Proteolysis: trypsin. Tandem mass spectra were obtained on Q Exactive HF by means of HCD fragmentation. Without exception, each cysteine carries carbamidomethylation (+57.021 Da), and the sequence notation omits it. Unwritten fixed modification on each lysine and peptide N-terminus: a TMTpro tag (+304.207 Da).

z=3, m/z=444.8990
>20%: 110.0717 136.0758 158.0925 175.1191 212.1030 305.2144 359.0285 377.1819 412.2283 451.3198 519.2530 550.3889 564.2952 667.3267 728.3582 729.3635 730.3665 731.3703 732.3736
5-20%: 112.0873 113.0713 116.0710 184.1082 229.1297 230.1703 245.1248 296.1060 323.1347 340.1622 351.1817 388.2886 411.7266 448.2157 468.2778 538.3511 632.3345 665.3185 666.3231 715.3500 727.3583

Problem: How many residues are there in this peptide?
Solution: 10 amino acid residues.

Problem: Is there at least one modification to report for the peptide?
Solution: No, none.

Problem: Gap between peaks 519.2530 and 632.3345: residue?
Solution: With a residue mass of 113.0841, leucine or isoleucine (L/I) matches the gap of 113.0815.

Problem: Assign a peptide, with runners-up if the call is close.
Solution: SGDHLATGDR - 99%

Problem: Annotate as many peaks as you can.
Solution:
| m/z | ion |
|---|---|
| 110.0717 | immonium H |
| 175.1191 | y(1) |
| 564.2952 | b(3) |
| 519.2530 | y(5) |
| 158.0925 | y(1)-NH3 |
| 305.2144 | whole tag |
| 112.0873 | immonium R-NH3 |
| 632.3345 | y(6) |
| 351.1817 | b(4)^2 |
| 448.2157 | y(4) |